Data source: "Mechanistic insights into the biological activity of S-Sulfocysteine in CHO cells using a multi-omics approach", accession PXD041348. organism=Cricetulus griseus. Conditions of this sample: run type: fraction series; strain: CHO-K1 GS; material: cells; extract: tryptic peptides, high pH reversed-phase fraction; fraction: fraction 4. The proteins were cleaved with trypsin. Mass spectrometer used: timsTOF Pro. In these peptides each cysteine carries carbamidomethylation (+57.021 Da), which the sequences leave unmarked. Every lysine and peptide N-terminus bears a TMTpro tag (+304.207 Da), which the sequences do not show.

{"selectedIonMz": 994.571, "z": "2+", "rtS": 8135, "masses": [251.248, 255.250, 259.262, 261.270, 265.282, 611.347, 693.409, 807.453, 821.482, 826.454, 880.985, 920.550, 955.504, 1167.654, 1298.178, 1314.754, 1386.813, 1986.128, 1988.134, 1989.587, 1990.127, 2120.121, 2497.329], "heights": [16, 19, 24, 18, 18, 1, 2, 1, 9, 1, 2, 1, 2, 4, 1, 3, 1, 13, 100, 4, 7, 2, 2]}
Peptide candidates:
#1 STFSVEIVPICK (confidence 0.90)
Mods: only the fixed ones; Elemental formula: C78[13C]14H152N16[15N]4O25S; Calculated monoisotopic mass: 1987.1309 Da; Neutral mass: 1987.127 Da
What each peak is:
* 1988.13 = prec+
* 821.48 = y4+
* 1167.65 = b8+
* 955.50 = b6+
* 611.35 = y2+
* 920.55 = y5+
* 826.45 = b5+